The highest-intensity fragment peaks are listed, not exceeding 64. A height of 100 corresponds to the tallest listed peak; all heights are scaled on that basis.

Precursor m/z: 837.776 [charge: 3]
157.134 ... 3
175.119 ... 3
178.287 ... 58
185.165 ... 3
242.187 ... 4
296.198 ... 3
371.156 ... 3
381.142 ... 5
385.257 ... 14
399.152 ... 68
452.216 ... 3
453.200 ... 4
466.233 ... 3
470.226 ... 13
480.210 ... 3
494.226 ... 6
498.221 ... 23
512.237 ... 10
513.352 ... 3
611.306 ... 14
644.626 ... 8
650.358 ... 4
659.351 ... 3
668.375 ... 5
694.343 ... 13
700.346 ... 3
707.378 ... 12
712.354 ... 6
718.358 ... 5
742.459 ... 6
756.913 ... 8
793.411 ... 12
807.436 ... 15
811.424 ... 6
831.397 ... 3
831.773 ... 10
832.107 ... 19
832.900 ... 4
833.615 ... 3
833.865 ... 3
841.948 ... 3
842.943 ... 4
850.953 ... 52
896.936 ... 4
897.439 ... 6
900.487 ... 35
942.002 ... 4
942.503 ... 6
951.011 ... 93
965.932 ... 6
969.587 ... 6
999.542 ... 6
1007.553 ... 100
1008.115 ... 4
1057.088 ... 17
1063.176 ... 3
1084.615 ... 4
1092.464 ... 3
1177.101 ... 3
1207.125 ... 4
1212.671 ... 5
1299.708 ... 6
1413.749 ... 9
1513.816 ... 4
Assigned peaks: 175.119 is y1, 371.156 is a4, 381.142 is b4-H2O, 385.257 is y3, 399.152 is b4, 470.226 is a5, 480.210 is b5-H2O, 498.221 is b5, 513.352 is y4, 611.306 is b6, 650.358 is y11^2, 694.343 is b7-H2O, 707.378 is y12^2, 712.354 is b7, 742.459 is y6, 756.913 is y13^2, 793.411 is b8-H2O, 807.436 is y14^2, 811.424 is b8, 831.773 is precursor-H2O^3, 832.107 is precursor-NH3^3, 841.948 is y15-H2O^2, 850.953 is y15^2, 900.487 is y16^2, 942.002 is y17-H2O^2, 942.503 is y17-NH3^2, 951.011 is y17^2, 969.587 is y8, 1007.553 is y18^2, 1057.088 is y19^2, 1084.615 is y9, 1212.671 is y10, 1299.708 is y11, 1413.749 is y12
Best hit: VN[-17.0265]SDVLTVSTVNSQDQVTQKPLR
Est. probability: 70%
Runners-up: none of these 30%

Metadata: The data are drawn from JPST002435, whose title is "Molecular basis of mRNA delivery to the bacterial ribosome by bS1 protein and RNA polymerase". Sample source (organism): Escherichia coli. Sample details: fraction: peptide SEC fraction 8. Digestion was done with trypsin. The instrument in this experiment was Orbitrap Fusion Lumos; ions were fragmented by HCD.